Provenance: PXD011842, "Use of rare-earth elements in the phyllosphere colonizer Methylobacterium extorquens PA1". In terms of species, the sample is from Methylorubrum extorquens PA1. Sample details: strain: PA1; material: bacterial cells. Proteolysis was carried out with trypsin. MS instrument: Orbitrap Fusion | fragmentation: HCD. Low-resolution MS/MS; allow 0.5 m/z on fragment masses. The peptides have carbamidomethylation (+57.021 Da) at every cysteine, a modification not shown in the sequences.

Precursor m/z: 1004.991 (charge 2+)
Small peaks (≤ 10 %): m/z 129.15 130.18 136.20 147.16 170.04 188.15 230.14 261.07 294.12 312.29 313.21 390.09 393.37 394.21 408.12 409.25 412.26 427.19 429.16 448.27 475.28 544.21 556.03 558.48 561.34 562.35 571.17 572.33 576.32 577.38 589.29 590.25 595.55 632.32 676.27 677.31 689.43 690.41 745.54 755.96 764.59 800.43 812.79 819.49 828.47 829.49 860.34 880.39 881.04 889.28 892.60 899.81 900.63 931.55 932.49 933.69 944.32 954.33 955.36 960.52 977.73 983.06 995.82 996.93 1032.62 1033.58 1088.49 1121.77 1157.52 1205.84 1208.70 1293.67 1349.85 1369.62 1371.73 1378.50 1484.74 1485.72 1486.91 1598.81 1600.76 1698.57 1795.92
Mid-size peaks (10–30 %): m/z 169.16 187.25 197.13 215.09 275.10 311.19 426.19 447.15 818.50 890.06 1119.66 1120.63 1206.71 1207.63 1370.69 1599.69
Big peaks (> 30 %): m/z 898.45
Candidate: TLPVNDYSSTIELEGDGAK
Est. probability: 0.99
Formula: C86H137N21O34; Backbone bonds with an ion: 15 of 18; Order not fixed by the main ion series: T1-L2, P3-V4, G17-A18
Ion assignments:
- y1, 147.16
- y3, 275.10
- y4, 390.09
- y5, 447.15
- y6, 576.32
- y7, 689.43
- y8, 818.50
- y9, 931.55
- y10, 1032.62
- y11, 1119.66
- y12, 1206.71
- y13, 1369.62
- y14, 1484.74
- y15, 1598.81
- b2, 215.09
- y1-H2O, 129.15
- b2-H2O, 197.13
- b3-H2O, 294.12
- b4-H2O, 393.37
- b9-NH3, 960.52
- a2, 187.25
- precursor-NH3^2, 996.93
- imm. Y, 136.20
- y5 iso1, 448.27
- y6 iso1, 577.38
- y8 iso1, 819.49